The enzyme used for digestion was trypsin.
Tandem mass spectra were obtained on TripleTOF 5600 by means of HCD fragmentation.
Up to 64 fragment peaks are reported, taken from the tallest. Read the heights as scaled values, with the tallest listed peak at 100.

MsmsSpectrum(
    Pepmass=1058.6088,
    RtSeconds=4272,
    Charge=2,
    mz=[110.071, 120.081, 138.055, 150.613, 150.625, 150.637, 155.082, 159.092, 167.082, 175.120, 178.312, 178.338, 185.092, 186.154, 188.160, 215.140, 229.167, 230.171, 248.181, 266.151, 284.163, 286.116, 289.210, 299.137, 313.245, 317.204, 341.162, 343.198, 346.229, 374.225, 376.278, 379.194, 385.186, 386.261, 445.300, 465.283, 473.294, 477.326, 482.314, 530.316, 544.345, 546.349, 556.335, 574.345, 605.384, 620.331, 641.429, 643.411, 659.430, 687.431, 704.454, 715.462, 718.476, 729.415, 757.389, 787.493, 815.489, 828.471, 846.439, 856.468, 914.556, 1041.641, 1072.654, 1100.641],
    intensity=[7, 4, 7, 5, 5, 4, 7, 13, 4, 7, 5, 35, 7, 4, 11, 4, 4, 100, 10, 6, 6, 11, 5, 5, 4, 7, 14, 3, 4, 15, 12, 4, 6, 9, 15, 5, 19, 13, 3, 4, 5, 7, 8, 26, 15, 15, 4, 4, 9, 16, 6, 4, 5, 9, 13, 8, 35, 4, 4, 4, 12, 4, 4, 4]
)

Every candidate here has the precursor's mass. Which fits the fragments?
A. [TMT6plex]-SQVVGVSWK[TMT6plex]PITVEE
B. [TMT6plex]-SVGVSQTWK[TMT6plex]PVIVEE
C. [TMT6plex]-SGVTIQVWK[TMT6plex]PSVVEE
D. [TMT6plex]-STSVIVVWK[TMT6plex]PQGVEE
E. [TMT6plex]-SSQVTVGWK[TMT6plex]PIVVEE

Option C. Matching b and y ions: 1 for A, 3 for B, 8 for C, 1 for D and 1 for E.

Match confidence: firm, 99%
Peaks accounted for: 317.204: b(1) | 374.225: b(2) | 473.294: b(3) | 574.345: b(4) | 687.431: b(5) | 815.489: b(6) | 914.556: b(7) | 1100.641: b(8) | 556.335: b(4)-H2O | 289.210: a(1) | 346.229: a(2) | 445.300: a(3) | 546.349: a(4) | 659.430: a(5) | 787.493: a(6) | 266.151: int(PSV-H2O) | 284.163: int(PSV) | 343.198: int(TIQ) | 159.092: Imm-W | 230.171: whole tag